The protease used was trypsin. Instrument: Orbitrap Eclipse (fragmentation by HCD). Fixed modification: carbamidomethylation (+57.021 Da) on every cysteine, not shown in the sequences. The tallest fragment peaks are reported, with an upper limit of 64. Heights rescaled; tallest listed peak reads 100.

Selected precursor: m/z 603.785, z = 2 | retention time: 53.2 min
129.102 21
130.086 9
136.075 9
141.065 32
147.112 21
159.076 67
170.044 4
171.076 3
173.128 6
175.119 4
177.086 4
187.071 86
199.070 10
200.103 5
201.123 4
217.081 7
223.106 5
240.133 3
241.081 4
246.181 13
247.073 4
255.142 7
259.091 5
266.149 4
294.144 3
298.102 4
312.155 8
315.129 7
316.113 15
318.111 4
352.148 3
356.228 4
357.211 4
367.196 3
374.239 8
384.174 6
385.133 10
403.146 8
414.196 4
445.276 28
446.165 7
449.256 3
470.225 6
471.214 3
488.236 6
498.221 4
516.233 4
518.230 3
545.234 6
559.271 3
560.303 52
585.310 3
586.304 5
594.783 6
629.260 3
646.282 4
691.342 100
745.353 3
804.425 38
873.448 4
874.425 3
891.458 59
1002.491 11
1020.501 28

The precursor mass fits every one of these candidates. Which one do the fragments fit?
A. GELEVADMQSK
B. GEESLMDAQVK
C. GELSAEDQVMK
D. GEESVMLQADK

GEESLMDAQVK, labeled B. Series b and y, matched ions: 3 for A, 13 for B, 3 for C and 7 for D.

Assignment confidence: 99%
Assignments:
  129.102 y1-H2O+
  130.086 y1-NH3+
  147.112 y1+
  159.076 a2+
  173.128 internal SL-CO
  187.071 b2+
  199.070 internal ES-H2O
  200.103 internal AQ
  201.123 internal SL
  217.081 internal ES
  241.081 internal EE-H2O
  246.181 y2+
  247.073 internal MD
  259.091 internal EE
  298.102 b3-H2O+
  315.129 internal DAQ
  316.113 b3+
  318.111 internal MDA
  356.228 y3-H2O+
  357.211 y3-NH3+
  374.239 y3+
  385.133 b4-H2O+
  403.146 b4+
  414.196 internal DAQV
  445.276 y4+
  488.236 a5+
  498.221 b5-H2O+
  516.233 b5+
  560.303 y5+
  594.783 precursor-H2O++
  629.260 b6-H2O+
  691.342 y6+
  804.425 y7+
  873.448 y8-H2O+
  874.425 y8-NH3+
  891.458 y8+
  1002.491 y9-H2O+
  1020.501 y9+